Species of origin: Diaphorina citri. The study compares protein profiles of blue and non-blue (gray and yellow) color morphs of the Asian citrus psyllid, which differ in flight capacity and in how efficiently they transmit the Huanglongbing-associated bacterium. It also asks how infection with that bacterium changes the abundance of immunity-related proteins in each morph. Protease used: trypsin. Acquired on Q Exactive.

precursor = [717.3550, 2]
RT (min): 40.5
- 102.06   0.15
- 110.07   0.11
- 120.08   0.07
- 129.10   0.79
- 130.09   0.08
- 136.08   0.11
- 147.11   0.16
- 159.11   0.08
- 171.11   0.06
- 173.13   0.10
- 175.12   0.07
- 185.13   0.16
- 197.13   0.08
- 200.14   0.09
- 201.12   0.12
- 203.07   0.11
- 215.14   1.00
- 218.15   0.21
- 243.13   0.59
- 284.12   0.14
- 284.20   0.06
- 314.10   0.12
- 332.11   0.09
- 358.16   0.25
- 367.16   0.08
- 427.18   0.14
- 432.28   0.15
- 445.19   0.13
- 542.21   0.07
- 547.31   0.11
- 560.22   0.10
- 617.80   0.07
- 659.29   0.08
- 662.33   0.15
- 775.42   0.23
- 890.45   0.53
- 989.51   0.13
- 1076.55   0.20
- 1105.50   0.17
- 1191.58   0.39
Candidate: LEDSVDLDDTIAK, firm, 99%
PTMs: none | Calculated mass: 1432.6933 Da | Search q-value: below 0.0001 | Protein match: LOW QUALITY PROTEIN: apolipophorins-like (LOC103505251, A0A3Q0IJI9) | Species: Diaphorina citri | Observed mass: 1432.695 Da
Assignments: a2 (215.14), y1-H2O (129.10), b2 (243.13), y8 (890.45), y11 (1191.58), b3 (358.16), y7 (775.42), y2 (218.15), y10 (1076.55), y1 (147.11), int IA (185.13), y6 (662.33), y4 (432.28), Imm-E (102.06), b4-H2O (427.18), y9 (989.51), b4 (445.19), int EDS-H2O (314.10), y2-NH3 (201.12), int DS (203.07), y5 (547.31), int EDS (332.11), y2-H2O (200.14), b6 (659.29), y1-NH3 (130.09)